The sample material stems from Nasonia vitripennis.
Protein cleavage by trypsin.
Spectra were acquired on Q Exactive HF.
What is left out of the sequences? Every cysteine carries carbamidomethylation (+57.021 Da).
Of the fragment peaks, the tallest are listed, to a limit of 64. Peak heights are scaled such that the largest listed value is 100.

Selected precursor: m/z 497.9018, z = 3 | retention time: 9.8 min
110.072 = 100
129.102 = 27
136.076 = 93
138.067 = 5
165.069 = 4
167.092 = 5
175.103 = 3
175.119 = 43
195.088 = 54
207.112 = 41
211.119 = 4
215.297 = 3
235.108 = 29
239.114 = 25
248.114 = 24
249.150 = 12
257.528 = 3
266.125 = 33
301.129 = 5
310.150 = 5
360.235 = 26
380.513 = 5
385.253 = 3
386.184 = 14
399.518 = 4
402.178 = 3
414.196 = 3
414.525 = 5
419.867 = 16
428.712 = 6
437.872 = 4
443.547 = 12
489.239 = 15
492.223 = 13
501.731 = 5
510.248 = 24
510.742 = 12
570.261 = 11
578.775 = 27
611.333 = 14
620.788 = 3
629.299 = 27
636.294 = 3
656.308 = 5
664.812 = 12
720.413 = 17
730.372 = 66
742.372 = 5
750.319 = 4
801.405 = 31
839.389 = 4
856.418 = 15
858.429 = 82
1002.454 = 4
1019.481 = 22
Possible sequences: {"YATHYNMNHGKR": 0.99}
Formula: C64H94N22O18S; Precursor error: -0.1 ppm; Intensity explained: 60%; Source protein: Caspase-1 (100115867, A0A7M7GET5); Taxon: Nasonia vitripennis; Order not fixed by the main ion series: G10-K11
Explained peaks:
110.072 = 100 [immonium H]
129.102 = 27 [unassigned]
136.076 = 93 [immonium Y]
138.067 = 5 [unassigned]
165.069 = 4 [unassigned]
167.092 = 5 [unassigned]
175.103 = 3 [unassigned]
175.119 = 43 [y1]
195.088 = 54 [unassigned]
207.112 = 41 [a2]
211.119 = 4 [internal-TH-CO]
215.297 = 3 [unassigned]
235.108 = 29 [b2]
239.114 = 25 [internal-TH]
248.114 = 24 [unassigned]
249.150 = 12 [y4²⁺]
257.528 = 3 [unassigned]
266.125 = 33 [unassigned]
301.129 = 5 [internal-HY]
310.150 = 5 [internal-ATH]
360.235 = 26 [y3]
380.513 = 5 [unassigned]
385.253 = 3 [unassigned]
386.184 = 14 [y9³⁺]
399.518 = 4 [unassigned]
402.178 = 3 [internal-THY]
414.196 = 3 [unassigned]
414.525 = 5 [unassigned]
419.867 = 16 [y10³⁺]
428.712 = 6 [y7²⁺]
437.872 = 4 [unassigned]
443.547 = 12 [y11³⁺]
489.239 = 15 [unassigned]
492.223 = 13 [prec-NH3³⁺]
501.731 = 5 [y8-NH3²⁺]
510.248 = 24 [y8²⁺]
510.742 = 12 [unassigned]
570.261 = 11 [y9-NH3²⁺]
578.775 = 27 [y9²⁺]
611.333 = 14 [y5]
620.788 = 3 [y10-NH3²⁺]
629.299 = 27 [y10²⁺]
636.294 = 3 [unassigned]
656.308 = 5 [y11-NH3²⁺]
664.812 = 12 [y11²⁺]
720.413 = 17 [unassigned]
730.372 = 66 [unassigned]
742.372 = 5 [y6]
750.319 = 4 [b6]
801.405 = 31 [unassigned]
839.389 = 4 [y7-NH3]
856.418 = 15 [y7]
858.429 = 82 [unassigned]
1002.454 = 4 [y8-NH3]
1019.481 = 22 [y8]
Probably mixed in: HGAPEETVR (2+, m/z 498.25): b2 195.088, b3 266.125, y6 730.372, y7 801.405, y8 858.429